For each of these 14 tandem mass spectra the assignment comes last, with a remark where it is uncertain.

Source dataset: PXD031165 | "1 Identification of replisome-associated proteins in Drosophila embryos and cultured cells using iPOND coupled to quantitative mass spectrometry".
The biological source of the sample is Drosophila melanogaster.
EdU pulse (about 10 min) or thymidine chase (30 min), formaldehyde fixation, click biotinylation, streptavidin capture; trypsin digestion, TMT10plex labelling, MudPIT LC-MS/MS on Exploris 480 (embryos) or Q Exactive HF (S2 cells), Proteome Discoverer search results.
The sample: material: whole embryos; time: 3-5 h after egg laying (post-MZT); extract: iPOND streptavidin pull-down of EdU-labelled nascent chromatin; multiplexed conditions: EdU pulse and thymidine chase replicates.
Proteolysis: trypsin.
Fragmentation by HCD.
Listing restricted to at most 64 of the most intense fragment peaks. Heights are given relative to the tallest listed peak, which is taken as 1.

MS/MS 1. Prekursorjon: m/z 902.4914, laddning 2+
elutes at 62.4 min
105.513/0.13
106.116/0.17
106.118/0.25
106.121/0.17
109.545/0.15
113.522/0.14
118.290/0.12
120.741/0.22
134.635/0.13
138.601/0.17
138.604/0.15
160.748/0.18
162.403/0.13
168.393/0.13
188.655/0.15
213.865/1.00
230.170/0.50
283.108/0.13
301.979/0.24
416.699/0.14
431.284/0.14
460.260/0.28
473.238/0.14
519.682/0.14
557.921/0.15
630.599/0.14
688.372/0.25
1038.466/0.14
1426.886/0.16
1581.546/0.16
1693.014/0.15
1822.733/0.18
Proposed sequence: no reliable match
Precursor neutral mass: 1802.968 Da

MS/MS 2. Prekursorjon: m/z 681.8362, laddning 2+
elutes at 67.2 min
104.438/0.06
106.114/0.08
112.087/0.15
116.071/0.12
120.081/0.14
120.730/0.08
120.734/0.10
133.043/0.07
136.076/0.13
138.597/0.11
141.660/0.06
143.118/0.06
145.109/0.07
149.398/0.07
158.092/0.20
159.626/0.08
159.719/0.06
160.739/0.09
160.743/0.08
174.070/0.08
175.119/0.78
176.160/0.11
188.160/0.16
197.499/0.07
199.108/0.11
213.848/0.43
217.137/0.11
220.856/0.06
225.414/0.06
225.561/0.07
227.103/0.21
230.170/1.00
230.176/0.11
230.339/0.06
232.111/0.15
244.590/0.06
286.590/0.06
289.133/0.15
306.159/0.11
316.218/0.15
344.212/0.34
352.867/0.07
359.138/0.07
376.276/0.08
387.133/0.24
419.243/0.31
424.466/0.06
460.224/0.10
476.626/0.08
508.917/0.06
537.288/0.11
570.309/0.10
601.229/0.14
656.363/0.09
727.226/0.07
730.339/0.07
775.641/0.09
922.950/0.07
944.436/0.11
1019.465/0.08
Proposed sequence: [+229.1629]-NPEC[+57.0215]VDIMR (likely)
Precursor neutral mass: 1361.658 Da
What each peak is: 230.170: whole tag | 175.119: y1 | 344.212: b1 | 419.243: y3 | 387.133: internal-PEC[+57.0215] | 158.092: y1-NH3 | 316.218: a1 | 289.133: y2-NH3 | 112.087: imm(R-NH3) | 601.229: internal-PEC[+57.0215]VD | 306.159: y2 | 944.436: b6 | 570.309: b3 | 1019.465: y8 | 730.339: b4 | 133.043: imm(C(cam))

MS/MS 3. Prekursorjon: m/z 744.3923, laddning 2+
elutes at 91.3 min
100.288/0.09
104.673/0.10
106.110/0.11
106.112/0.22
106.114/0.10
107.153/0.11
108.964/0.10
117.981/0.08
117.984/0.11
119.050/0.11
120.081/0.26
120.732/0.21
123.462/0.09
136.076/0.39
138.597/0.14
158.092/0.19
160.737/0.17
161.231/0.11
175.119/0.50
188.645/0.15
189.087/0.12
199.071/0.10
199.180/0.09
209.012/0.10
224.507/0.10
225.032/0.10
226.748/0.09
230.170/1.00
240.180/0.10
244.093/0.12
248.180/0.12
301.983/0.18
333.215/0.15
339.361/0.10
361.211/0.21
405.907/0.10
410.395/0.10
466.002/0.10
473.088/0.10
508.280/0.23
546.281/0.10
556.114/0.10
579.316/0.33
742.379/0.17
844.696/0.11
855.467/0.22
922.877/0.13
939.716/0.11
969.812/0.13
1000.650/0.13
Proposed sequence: [+229.1629]-MFAYLLESER (very likely)
Calculated mass: 1486.7693 Da
Error: +0.5 ppm
Backbone bonds with an ion: 6 of 9
Precursor neutral mass: 1486.770 Da
Order taken from the database: L6-E9
What each peak is: 230.170: whole tag | 175.119: y1 | 136.076: imm(Y) | 579.316: b3 | 120.081: imm(F) | 508.280: b2 | 855.467: b5 | 361.211: b1 | 158.092: y1-NH3 | 742.379: b4 | 333.215: a1

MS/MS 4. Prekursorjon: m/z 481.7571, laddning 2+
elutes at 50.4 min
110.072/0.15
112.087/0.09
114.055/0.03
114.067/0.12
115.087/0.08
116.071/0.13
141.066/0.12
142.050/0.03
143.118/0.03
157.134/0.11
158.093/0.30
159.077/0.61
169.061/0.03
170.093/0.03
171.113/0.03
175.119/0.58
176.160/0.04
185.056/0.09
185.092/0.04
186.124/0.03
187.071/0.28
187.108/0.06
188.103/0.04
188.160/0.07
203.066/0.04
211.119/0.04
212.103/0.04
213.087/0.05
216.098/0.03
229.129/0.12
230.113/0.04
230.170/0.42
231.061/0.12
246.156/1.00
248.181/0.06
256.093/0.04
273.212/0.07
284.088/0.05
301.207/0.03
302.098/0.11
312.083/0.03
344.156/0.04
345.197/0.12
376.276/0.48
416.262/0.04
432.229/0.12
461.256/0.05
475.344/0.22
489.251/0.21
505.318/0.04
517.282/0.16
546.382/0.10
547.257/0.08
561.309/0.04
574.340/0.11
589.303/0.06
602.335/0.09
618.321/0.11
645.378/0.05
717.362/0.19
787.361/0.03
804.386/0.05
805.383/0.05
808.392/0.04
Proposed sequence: [+229.1629]-DSGIDAR (very likely)
Calculated mass: 961.5032 Da
Error: -3.6 ppm
Backbone bonds with an ion: 6 of 6
Precursor neutral mass: 961.500 Da
Order taken from the database: none
What each peak is: 246.156: y2 | 175.119: y1 | 230.170: whole tag | 158.093: y1-NH3 | 489.251: b3 | 717.362: b5 | 229.129: y2-NH3 | 345.197: b1 | 432.229: b2 | 618.321: y6 | 574.340: a4 | 112.087: imm(R-NH3) | 602.335: b4 | 461.256: a3 | 344.156: y3-NH3

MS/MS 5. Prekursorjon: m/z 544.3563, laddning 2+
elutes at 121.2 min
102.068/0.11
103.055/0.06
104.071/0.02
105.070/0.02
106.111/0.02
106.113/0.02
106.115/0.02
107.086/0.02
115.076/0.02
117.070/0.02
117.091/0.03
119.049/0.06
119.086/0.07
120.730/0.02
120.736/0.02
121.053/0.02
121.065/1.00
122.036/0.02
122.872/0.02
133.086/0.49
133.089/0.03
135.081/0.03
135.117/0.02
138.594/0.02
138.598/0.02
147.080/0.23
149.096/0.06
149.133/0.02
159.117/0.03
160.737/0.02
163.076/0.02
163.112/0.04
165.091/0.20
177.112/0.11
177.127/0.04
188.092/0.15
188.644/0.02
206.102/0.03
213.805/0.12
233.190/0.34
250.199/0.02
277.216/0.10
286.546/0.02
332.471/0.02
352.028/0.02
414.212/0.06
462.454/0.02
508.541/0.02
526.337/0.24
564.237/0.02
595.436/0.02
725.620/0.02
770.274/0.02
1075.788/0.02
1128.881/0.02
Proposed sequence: unknown
Precursor neutral mass: 1086.698 Da

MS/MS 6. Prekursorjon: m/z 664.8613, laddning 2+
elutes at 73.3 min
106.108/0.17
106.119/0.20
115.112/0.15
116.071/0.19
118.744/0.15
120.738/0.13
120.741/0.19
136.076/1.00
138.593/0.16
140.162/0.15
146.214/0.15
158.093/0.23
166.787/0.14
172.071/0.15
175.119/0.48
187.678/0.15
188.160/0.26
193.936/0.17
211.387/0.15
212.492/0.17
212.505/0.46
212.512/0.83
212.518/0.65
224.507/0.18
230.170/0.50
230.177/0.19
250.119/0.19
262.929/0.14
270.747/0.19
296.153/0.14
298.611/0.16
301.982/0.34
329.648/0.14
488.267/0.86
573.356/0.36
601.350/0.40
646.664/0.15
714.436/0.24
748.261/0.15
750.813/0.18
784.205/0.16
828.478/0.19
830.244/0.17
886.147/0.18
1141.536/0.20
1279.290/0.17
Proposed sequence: [+229.1629]-SGNLLNYYR (likely)
Precursor neutral mass: 1327.708 Da
What each peak is: 136.076: imm(Y) | 488.267: b3 | 230.170: whole tag | 175.119: y1 | 601.350: b4 | 573.356: a4 | 714.436: b5 | 158.093: y1-NH3 | 828.478: b6

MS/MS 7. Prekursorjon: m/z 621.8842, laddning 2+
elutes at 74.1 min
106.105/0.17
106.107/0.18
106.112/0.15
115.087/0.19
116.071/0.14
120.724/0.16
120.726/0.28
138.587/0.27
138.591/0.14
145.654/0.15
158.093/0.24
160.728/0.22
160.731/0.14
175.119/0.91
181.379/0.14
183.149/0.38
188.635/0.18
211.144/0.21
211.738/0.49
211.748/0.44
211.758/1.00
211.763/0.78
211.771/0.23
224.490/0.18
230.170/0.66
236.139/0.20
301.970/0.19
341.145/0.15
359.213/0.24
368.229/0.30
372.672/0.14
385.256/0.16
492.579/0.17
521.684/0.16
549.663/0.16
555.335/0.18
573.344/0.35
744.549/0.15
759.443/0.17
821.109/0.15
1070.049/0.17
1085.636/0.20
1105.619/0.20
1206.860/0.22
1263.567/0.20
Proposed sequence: [+229.1629]-ELTVSVPLR (likely)
Precursor neutral mass: 1241.754 Da
What each peak is: 175.119: y1 | 230.170: whole tag | 573.344: b3 | 368.229: y3-NH3 | 359.213: b1 | 158.093: y1-NH3 | 555.335: b3-H2O | 759.443: b5 | 385.256: y3

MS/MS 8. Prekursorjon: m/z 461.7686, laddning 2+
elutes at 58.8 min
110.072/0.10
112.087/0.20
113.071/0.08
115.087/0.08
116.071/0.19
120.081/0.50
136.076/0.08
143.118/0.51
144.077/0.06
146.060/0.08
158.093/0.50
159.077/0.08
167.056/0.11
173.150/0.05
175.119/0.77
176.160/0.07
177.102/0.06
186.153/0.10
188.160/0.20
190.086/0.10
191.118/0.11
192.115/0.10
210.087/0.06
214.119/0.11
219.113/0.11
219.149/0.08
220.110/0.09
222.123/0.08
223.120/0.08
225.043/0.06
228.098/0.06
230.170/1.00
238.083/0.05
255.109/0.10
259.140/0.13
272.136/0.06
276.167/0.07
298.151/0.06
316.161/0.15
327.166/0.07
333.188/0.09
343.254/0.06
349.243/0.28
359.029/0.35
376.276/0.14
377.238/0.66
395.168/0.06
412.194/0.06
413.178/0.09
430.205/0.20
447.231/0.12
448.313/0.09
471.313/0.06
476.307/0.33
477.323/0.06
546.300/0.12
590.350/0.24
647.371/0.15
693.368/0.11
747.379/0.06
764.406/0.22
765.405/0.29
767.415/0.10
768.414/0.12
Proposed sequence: no confident match
Precursor neutral mass: 921.523 Da

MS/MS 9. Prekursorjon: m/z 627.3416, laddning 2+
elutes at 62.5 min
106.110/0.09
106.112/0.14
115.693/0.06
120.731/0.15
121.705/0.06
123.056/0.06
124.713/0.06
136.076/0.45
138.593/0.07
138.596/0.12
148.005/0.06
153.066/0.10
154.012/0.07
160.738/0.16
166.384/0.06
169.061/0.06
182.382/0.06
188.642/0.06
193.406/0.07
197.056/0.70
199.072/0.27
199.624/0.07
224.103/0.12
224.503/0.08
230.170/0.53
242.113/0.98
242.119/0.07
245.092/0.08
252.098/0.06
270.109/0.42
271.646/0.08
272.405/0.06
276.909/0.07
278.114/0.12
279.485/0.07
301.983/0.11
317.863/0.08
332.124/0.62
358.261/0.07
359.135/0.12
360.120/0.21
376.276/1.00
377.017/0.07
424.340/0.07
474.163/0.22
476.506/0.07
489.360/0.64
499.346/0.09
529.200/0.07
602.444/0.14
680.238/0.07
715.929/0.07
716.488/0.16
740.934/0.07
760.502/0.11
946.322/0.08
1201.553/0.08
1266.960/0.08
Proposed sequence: [+42.0106]-MASYNGVLK[+229.1629] (long shot)
Precursor neutral mass: 1252.669 Da
What each peak is: 376.276: y1 | 489.360: y2 | 332.124: b3 | 230.170: whole tag | 136.076: imm(Y) | 245.092: b2

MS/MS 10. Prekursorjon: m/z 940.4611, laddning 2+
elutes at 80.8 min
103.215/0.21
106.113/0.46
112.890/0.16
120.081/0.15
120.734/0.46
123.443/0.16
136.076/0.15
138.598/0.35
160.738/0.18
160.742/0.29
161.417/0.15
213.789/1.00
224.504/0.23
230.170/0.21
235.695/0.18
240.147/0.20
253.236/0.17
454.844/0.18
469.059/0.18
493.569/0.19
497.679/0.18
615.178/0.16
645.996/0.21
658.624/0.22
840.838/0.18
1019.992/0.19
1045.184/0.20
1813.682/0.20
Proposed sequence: unidentified
Precursor neutral mass: 1878.908 Da

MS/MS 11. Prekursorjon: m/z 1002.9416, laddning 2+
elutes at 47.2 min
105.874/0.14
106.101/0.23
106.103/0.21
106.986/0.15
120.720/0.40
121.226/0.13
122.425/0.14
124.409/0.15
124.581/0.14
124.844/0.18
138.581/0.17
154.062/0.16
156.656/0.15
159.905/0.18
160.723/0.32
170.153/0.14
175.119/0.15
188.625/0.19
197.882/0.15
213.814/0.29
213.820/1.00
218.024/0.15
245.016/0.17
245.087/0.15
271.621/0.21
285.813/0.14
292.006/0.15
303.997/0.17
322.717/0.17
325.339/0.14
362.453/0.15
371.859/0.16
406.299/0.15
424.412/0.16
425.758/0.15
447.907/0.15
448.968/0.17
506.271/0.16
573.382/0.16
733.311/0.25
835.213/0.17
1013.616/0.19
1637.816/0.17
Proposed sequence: no peptide assigned
Precursor neutral mass: 2003.869 Da

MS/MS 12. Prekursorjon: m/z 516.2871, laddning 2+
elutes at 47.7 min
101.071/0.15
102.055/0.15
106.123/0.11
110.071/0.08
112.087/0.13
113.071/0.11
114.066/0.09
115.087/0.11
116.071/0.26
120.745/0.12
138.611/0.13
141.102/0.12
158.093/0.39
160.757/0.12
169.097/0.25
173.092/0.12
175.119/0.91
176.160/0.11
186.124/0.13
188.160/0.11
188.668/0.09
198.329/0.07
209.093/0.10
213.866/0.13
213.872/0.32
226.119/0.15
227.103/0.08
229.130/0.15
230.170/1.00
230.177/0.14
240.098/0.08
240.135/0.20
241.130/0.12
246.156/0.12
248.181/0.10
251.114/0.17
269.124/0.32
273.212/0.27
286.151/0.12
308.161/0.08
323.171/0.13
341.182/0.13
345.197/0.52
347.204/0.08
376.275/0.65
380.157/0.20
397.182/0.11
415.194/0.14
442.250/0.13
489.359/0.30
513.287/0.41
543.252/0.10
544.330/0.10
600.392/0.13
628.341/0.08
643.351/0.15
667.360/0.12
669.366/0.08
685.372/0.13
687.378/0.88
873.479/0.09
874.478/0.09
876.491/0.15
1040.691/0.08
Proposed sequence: [+229.1629]-DPAATTAR (very likely)
Calculated mass: 1030.5610 Da
Error: -1.3 ppm
Backbone bonds with an ion: 6 of 7
Precursor neutral mass: 1030.560 Da
Order taken from the database: A4-T5
What each peak is: 230.170: whole tag | 175.119: y1 | 687.378: y7 | 345.197: b1 | 513.287: b3 | 158.093: y1-NH3 | 240.135: internal-PAA | 229.130: y2-NH3 | 341.182: internal-PAAT | 112.087: imm(R-NH3) | 685.372: b5 | 442.250: b2 | 667.360: b5-H2O | 246.156: y2 | 669.366: y7-H2O | 347.204: y3

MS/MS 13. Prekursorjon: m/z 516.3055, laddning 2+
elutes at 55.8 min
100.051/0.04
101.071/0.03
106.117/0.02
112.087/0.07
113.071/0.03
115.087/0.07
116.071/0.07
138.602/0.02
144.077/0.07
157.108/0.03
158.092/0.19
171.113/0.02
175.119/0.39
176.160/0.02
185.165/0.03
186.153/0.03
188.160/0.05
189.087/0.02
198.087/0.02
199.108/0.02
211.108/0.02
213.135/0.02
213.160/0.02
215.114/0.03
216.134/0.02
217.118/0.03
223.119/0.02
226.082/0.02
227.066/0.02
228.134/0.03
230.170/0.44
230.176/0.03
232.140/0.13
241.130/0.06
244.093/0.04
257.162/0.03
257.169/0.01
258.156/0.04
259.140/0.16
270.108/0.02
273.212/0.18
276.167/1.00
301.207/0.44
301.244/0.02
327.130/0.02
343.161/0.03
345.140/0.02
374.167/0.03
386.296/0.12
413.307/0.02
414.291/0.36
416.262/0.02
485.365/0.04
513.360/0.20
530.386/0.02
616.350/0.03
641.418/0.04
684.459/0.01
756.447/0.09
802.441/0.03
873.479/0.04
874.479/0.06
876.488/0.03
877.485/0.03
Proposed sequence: none found
Precursor neutral mass: 1030.596 Da

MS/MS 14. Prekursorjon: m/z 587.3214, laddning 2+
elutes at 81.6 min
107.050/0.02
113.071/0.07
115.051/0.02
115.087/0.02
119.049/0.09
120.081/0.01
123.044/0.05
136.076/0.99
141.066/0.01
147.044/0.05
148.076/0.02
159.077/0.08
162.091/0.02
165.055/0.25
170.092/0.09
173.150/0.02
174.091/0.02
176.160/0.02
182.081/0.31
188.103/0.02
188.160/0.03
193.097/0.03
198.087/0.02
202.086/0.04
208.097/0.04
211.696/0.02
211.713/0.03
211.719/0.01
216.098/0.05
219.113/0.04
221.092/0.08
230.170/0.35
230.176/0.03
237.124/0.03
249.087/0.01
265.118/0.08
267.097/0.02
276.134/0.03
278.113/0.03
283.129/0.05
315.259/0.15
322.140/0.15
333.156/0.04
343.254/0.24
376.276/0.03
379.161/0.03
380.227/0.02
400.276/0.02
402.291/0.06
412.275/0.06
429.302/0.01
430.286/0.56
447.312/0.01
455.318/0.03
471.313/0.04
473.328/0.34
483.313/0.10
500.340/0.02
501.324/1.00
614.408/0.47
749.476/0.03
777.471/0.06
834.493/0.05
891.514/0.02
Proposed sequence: not identified
Precursor neutral mass: 1172.628 Da